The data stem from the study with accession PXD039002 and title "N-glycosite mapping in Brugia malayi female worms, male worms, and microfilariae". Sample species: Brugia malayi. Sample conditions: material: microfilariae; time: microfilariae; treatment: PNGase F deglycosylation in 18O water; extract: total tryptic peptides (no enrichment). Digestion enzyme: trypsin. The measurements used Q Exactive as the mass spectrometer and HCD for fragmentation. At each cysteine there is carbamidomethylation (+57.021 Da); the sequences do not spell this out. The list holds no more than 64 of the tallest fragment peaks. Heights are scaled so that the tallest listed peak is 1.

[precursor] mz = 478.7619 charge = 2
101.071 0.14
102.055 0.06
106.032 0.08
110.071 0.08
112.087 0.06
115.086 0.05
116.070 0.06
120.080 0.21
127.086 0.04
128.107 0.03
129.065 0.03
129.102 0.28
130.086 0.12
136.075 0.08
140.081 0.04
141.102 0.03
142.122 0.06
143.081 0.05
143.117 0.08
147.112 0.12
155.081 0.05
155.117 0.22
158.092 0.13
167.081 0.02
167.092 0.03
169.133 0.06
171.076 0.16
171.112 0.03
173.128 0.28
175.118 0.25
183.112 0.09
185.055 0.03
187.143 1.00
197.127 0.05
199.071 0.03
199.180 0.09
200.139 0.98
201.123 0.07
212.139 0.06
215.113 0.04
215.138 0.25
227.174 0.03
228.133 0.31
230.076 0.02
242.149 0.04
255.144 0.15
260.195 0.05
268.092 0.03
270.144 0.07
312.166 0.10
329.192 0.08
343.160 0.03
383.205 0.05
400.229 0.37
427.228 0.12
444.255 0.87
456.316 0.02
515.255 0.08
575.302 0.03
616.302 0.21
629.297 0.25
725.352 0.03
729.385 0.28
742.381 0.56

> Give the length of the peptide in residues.
It has 9 residues.

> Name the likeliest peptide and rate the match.
- TLLNDAGPR, 99%

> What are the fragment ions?
Imm-R-NH3	112.09
y1-NH3	158.09
y1	175.12
a2	187.14
b2-H2O	197.13
b2	215.14
y2-NH3	255.14
y3-NH3	312.17
y3	329.19
internal-LND	343.16
y4-NH3	383.21
y4	400.23
y5	515.26
y6	629.30
y7-NH3	725.35
y7	742.38

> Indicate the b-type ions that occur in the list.
b2.

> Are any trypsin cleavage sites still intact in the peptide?
Missed cleavages: none.

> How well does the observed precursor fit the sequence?
Calculation gives m/z 478.7616, hence an error of +0.6 ppm.